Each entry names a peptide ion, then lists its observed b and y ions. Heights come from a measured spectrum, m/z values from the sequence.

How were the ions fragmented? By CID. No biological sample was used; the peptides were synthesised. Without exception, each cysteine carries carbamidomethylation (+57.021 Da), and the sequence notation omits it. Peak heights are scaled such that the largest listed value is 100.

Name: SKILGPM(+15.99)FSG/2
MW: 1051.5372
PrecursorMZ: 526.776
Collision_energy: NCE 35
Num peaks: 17
163.07 1 y2
216.13 7 b2
310.14 3 y3
329.22 10 b3
442.30 91 b4
445.74 2 b8 2+
457.18 2 y4
483.26 1 y9 2+
489.26 19 b9 2+
499.32 19 b5
554.23 16 y5
596.38 1 b6
611.25 100 y6
724.33 15 y7
743.41 5 b7
837.42 10 y8
890.48 6 b8

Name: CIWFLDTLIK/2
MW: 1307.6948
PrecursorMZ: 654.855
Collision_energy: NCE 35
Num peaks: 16
260.20 2 y2
274.12 21 b2
373.28 1 y3
460.20 18 b3
474.33 7 y4
518.30 3 y8 2+
589.36 17 y5
607.27 9 b4
702.44 23 y6
720.35 6 b5
835.38 4 b6
849.51 42 y7
936.43 1 b7
1035.59 100 y8
1049.51 3 b8
1162.60 5 b9

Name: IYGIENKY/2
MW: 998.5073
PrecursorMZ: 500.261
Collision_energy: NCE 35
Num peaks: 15
182.08 12 y1
277.15 28 b2
310.18 2 y2
334.18 8 b3
409.72 13 b7 2+
424.22 6 y3
443.72 6 y7 2+
447.26 7 b4
553.26 18 y4
576.30 3 b5
666.35 4 y5
690.35 1 b6
723.37 100 y6
818.44 18 b7
886.43 11 y7

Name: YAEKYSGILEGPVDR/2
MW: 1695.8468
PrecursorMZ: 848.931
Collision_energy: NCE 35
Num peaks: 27
364.15 10 b3
486.27 9 y4
492.25 14 b4
543.29 76 y5
603.31 2 y11 2+
655.31 35 b5
667.36 40 y12 2+
672.33 31 y6
704.36 1 b13 2+
731.88 19 y13 2+
742.34 18 b6
761.87 2 b14 2+
767.40 13 y14 2+
785.42 63 y7
799.36 10 b7
898.50 12 y8
912.45 27 b8
955.52 51 y9
1025.53 19 b9
1042.55 100 y10
1154.57 42 b10
1205.62 98 y11
1211.59 8 b11
1333.71 7 y12
1407.72 3 b13
1462.75 3 y13
1522.74 16 b14